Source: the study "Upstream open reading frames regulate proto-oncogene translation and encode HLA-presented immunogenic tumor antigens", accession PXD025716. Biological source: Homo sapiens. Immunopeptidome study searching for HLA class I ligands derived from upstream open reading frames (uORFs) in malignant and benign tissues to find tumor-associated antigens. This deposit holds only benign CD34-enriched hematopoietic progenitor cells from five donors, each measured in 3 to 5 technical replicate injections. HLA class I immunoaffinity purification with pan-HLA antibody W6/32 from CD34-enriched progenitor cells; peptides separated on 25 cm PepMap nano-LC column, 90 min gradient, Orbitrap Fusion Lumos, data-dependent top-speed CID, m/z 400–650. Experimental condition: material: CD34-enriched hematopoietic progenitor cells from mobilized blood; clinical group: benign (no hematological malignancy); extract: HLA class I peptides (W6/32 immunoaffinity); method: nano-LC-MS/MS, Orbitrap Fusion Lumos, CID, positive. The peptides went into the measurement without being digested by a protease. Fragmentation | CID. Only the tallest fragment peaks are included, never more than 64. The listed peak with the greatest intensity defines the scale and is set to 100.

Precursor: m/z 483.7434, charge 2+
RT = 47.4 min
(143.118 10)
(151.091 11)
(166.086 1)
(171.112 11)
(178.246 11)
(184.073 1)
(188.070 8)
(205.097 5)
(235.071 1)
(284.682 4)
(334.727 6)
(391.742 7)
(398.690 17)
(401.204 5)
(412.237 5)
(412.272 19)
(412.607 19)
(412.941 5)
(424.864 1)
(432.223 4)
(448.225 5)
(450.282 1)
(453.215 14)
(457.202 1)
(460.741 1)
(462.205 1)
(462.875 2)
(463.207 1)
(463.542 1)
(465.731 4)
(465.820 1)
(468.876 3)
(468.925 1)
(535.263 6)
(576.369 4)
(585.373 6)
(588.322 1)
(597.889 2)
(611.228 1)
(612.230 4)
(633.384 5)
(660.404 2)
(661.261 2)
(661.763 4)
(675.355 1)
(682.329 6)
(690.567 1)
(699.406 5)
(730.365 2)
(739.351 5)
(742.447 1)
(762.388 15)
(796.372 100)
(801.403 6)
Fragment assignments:
- y1 +W, 205.097
- y4 +RSS, 535.263
- y5 +F, 682.329
- y6 +G, 739.351
- y7 +G, 796.372
- y7^2, 398.690
- y8^2 +V, 448.225
- b2 +AV, 171.112
- b5 +GGF, 432.223
- b6 +R, 588.322
- b7 +S, 675.355
- b8 +S, 762.388
- a2, 143.118
Match: AVGGFRSSW (99%)
Modified residues: none; Molecular formula: C44H63N13O12; Backbone bonds with an ion: 8 of 8; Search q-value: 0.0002; Organism: Homo sapiens; Measured neutral mass: 965.472 Da